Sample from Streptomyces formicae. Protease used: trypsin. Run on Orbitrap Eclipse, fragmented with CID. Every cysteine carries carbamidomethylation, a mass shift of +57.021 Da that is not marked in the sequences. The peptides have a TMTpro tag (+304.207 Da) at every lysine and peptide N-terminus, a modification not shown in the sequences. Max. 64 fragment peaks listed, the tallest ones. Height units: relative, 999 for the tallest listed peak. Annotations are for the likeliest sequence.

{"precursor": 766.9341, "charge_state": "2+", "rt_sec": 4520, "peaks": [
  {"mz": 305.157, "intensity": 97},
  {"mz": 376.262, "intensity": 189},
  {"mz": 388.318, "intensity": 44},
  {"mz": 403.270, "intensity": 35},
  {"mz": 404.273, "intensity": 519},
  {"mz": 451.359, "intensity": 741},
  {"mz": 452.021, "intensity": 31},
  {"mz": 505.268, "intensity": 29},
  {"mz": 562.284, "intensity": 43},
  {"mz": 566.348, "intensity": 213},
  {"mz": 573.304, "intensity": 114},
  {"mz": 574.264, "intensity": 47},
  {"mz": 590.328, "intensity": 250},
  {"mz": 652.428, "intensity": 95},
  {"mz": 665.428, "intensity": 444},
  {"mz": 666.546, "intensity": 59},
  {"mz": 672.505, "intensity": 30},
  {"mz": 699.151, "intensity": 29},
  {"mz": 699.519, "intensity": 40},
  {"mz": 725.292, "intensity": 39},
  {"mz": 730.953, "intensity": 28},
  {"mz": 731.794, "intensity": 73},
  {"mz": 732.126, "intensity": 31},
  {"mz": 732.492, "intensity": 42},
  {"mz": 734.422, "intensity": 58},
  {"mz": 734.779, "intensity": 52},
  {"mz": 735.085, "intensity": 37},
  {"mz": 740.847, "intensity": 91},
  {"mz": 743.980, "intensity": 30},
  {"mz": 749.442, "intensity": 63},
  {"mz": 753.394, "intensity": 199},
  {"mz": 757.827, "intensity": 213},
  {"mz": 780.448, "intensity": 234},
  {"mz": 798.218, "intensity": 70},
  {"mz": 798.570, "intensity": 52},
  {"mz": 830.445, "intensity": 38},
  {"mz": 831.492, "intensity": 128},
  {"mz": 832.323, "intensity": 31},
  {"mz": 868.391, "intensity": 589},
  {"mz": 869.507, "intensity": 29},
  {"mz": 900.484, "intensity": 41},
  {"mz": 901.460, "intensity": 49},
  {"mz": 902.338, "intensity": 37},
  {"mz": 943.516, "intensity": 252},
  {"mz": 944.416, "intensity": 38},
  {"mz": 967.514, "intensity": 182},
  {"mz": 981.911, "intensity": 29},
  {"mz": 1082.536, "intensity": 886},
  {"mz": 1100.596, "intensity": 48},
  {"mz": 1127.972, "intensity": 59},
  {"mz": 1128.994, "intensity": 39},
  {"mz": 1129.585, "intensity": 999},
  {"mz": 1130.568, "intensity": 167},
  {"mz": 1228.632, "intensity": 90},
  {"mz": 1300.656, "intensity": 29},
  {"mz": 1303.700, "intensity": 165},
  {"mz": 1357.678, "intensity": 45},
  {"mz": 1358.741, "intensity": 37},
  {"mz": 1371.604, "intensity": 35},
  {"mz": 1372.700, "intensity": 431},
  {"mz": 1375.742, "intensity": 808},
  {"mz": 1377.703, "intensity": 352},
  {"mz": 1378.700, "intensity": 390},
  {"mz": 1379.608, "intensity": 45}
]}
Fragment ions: y2 +DK 566.348 | y3 +V 665.428 | y4 +D 780.448 | y5 +Y 943.516 | y6 +W 1129.585 | b1 +V 404.273 | b5 967.514 | b6 +D 1082.536
What it could be: {"VWYDVDK": "very high"}
Elemental formula: C60[13C]14H111N11[15N]4O19
Matched intensity: 36%
Bond coverage: 6 of 6
Protein: SD-repeat containing protein B domain-containing protein (KY5_0206c, A0A291Q152)
Location: 608-614
Measured neutral mass: 1531.854 Da
Residues whose order the peaks leave open: none